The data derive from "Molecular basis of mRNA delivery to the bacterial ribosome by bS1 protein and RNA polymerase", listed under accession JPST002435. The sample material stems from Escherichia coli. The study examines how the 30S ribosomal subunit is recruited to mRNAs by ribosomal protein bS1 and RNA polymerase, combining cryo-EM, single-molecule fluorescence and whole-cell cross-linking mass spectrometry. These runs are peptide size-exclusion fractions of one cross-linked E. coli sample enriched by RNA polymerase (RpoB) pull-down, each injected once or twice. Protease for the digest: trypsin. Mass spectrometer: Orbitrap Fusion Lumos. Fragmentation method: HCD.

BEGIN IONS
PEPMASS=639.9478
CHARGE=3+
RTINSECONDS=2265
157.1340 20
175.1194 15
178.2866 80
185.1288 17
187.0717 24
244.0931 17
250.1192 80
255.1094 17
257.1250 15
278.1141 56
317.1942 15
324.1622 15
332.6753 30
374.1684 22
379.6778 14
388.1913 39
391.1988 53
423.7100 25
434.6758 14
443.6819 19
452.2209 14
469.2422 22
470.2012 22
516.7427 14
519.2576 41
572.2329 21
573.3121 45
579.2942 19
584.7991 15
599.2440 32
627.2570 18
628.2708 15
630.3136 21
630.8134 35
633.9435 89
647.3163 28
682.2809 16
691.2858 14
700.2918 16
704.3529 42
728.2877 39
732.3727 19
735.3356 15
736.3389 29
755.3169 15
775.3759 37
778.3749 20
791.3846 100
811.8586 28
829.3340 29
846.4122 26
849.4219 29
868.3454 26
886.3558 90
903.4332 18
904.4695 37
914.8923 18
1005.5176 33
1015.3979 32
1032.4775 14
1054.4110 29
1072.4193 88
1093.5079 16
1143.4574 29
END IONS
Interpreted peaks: 470.2012: y4, 599.2440: y5, 728.2877: y6, 829.3340: y7, 886.3558: y8, 443.6819: y8(2+), 1015.3979: y9, 1072.4193: y10, 1143.4574: y11, 572.2329: y11(2+), 700.2918: y13(2+), 278.1141: b2, 391.1988: b3, 519.2576: b4, 647.3163: b5, 775.3759: b6, 846.4122: b7, 903.4332: b8, 1032.4775: b9, 914.8923: b16(2+), 187.0717: y2-H2O, 868.3454: y8-H2O, 434.6758: y8-H2O(2+), 1054.4110: y10-H2O, 627.2570: y12-H2O(2+), 691.2858: y13-H2O(2+), 755.3169: y14-H2O(2+), 811.8586: y15-H2O(2+), 374.1684: b3-NH3, 250.1192: a2, 633.9435: p-H2O(3+), 244.0931: internal QD, 257.1250: internal QQ
Match: NYLQQQAGEGTEEHQDA [firm, 99%]
Molecular formula: C78H116N24O33
Intensity explained: 57%
Bond coverage: 13 of 16
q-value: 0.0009
Protein's organism: Escherichia coli
Observed mass: 1916.822 Da
Order not fixed by the main ion series: N1-Y2, H14-D16